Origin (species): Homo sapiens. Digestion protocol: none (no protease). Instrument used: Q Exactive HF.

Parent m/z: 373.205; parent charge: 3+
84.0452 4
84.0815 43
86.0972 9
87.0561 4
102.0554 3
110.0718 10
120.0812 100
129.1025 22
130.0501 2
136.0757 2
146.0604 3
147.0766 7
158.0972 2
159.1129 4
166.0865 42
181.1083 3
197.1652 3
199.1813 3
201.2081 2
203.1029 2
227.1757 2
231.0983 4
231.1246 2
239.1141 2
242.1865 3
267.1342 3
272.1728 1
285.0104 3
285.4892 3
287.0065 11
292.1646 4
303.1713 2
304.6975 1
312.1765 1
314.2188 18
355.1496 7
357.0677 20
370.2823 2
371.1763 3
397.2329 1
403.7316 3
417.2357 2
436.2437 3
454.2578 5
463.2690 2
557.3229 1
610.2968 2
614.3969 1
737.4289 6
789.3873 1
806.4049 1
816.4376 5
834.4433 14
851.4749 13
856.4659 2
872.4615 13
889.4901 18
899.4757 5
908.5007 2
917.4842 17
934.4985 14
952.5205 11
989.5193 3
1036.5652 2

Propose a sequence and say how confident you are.
KLKHTENTF
Conf.: 99%

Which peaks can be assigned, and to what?
166.0865 y1
267.1342 y2
242.1865 b2
370.2823 b3
304.6975 b5++
737.4289 b6
851.4749 b7
952.5205 b8
834.4433 b7-NH3
417.2357 b7-H2O++
203.1029 internal-TE-CO
231.0983 internal-TE
239.1141 internal-HT
84.0452 imm. E-H2O
84.0815 imm. K-NH3
86.0972 imm. L/I
87.0561 imm. N
102.0554 imm. E
110.0718 imm. H
120.0812 imm. F

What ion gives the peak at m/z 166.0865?
m/z 166.0865: y1, the last residue (F), charge 1+.

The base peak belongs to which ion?
mz=120.0812; ion=imm. F; description=the immonium ion of phenylalanine